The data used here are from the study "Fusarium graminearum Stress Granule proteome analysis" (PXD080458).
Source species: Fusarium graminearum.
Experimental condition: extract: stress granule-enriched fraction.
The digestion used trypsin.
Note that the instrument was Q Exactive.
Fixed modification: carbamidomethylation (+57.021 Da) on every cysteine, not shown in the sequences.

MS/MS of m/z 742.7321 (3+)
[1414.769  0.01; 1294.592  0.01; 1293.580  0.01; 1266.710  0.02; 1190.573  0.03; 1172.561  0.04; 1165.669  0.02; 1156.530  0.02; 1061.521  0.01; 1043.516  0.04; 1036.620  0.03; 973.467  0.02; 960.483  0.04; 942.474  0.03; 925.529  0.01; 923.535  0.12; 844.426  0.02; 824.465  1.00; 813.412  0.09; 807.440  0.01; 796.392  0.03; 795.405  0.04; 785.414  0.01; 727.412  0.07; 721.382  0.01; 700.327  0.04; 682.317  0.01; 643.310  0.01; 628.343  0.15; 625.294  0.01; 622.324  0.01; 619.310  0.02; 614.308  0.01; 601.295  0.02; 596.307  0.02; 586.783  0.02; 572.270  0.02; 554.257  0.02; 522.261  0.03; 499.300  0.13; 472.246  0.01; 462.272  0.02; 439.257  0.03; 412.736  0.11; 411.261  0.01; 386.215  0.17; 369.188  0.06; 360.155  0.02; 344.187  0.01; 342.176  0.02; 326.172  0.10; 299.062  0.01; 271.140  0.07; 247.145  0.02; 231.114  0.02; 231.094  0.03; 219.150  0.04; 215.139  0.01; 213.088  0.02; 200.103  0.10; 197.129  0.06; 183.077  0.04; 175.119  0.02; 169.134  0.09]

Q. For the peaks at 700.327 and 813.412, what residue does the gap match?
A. gap=113.085; residue=leucine or isoleucine (L/I); residue mass=113.084

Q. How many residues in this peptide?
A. 22 residues long.

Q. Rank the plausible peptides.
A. AQAATEAGLFTEIVPVEIPGGR (99%)

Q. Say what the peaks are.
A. 175.119 y1 | 386.215 y4 | 499.300 y5 | 628.343 y6 | 727.412 y7 | 824.465 y8 | 412.736 y8(2+) | 923.535 y9 | 462.272 y9(2+) | 1036.620 y10 | 1165.669 y11 | 1266.710 y12 | 200.103 b2 | 271.140 b3 | 342.176 b4 | 572.270 b6 | 643.310 b7 | 700.327 b8 | 813.412 b9 | 960.483 b10 | 1061.521 b11 | 1190.573 b12 | 369.188 y4-17 | 807.440 y8-17 | 183.077 b2-17 | 554.257 b6-18 | 625.294 b7-18 | 682.317 b8-18 | 795.405 b9-18 | 796.392 b9-17 | 942.474 b10-18 | 1043.516 b11-18 | 1172.561 b12-18 | 785.414 a9 | 169.134 int(VP-28) | 197.129 int(VP) | 326.172 int(PVE) | 439.257 int(EIVP)

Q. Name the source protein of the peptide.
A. Acetyl-CoA acetyltransferase ERG10, cytosolic (ERG10, I1RY81, Gibberella zeae), residues 189 to 210.

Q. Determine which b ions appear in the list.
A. b2, b3, b4, b6, b7, b8, b9, b10, b11 and b12.

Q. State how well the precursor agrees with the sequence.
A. That is an error of +2.4 ppm, since the calculated m/z is 742.7303.